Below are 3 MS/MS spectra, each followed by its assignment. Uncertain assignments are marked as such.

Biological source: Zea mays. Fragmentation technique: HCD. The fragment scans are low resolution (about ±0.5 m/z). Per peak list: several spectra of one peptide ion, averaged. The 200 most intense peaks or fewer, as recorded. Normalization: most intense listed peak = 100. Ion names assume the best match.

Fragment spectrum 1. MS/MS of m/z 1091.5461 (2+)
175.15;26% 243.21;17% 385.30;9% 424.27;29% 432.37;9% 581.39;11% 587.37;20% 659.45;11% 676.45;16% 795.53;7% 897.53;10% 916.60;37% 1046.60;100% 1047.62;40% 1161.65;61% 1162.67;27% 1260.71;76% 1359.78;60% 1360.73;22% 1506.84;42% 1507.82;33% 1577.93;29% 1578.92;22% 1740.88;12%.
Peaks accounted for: 175.15 y1, 243.21 b2, 385.30 y3-18, 424.27 b5-18, 581.39 y11^2+, 587.37 b6-18, 659.45 b7-17, 676.45 b7, 795.53 a8, 897.53 y9-18 or y17-18^2+, 1046.60 y10, 1047.62 y10 iso1, 1161.65 y11, 1162.67 y11 iso1, 1260.71 y12, 1359.78 y13, 1360.73 y13 iso1, 1506.84 y14, 1507.82 y14 iso1, 1577.93 y15, 1578.92 y15 iso1, 1740.88 y16
Sequence: ELAGAYAFVVDMPGLSTGDIR
How sure: fairly confident, 90%
Protein match: 17.0 kDa class II heat shock protein (HSP18, Q08275) | Taxon: Zea mays

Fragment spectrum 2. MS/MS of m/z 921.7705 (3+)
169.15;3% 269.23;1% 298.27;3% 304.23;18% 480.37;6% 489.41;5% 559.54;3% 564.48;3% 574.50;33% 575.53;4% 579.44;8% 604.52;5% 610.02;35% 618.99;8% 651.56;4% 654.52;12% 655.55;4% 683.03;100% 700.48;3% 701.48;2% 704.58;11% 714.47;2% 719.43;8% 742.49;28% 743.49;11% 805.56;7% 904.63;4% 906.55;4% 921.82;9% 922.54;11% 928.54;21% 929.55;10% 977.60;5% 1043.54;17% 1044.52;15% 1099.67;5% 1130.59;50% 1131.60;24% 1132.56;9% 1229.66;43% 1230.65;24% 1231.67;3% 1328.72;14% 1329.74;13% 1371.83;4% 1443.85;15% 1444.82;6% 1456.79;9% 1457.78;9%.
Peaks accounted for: 298.27 b3-18, 489.41 b10^2+, 574.50 b19^3+, 579.44 y5, 610.02 b13-18^2+, 618.99 b13^2+, 654.52 b14^2+, 683.03 b15^2+, 700.48 y13^2+, 742.49 y6, 743.49 y6 iso1, 805.56 b8, 906.55 b9, 928.54 y8, 977.60 b10, 1043.54 y9, 1130.59 y10, 1131.60 y10 iso1, 1229.66 y11, 1230.65 y11 iso1, 1328.72 y12, 1329.74 y12 iso1, 1456.79 y14, 1457.78 y14 iso1
Sequence: DTVGHGTHTASTAAGAVVSDADYYGLAR
How sure: fairly confident, 90%

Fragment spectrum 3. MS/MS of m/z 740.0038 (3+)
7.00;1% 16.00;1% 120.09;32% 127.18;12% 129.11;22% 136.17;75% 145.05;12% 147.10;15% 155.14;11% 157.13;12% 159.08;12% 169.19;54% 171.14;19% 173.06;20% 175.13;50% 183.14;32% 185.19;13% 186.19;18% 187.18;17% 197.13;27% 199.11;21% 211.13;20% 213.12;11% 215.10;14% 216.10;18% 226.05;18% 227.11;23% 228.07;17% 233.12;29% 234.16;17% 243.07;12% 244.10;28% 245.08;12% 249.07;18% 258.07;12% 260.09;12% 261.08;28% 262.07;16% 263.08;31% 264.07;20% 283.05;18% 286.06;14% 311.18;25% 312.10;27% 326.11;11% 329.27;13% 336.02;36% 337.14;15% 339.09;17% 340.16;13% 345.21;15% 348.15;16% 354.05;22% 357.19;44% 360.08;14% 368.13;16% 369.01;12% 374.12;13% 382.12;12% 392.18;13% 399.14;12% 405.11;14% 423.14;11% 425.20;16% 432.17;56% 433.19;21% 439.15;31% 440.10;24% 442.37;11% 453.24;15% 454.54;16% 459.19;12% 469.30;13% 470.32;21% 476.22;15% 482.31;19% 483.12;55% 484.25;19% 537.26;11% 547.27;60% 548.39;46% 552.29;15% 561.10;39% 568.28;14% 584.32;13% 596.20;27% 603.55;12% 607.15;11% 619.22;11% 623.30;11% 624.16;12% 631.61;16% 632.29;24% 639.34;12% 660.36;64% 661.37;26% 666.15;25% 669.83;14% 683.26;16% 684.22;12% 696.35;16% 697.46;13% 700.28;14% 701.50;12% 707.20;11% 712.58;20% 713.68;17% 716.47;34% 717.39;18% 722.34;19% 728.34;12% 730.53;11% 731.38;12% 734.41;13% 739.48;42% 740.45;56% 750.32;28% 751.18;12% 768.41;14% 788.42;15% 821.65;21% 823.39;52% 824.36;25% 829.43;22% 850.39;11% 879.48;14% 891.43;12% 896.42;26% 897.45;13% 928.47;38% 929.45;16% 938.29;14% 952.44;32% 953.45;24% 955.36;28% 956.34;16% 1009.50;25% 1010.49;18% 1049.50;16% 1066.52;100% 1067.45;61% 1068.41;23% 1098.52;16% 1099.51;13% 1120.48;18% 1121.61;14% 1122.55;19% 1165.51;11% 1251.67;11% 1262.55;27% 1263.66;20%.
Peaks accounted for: 136.17 imm(Y), 145.05 a2, 173.06 b2, 175.13 y1, 336.02 b3, 345.21 y3, 432.17 y4, 433.19 y4 iso1, 483.12 b4, 484.25 b4 iso1, 547.27 y5, 596.20 b5, 632.29 y11^2+, 660.36 y6, 661.37 y6 iso1, 683.26 b6, 696.35 y12^2+, 768.41 y14^2+, 823.39 y7, 824.36 y7 iso1, 928.47 b17-18^2+, 938.29 b9-17, 952.44 y8, 953.45 y8 iso1, 955.36 b9, 956.34 b9 iso1, 1049.50 y9-18, 1067.45 y9, 1068.41 y9 iso1
Sequence: DGYM[Oxidation]ISSGQPVN[Deamidated]EYIDSAVR
How sure: tentative, 55%
Not ruled out: DGYM[Oxidation]ISSGQ[Deamidated]PVNEYIDSAVR (tentative, 40%)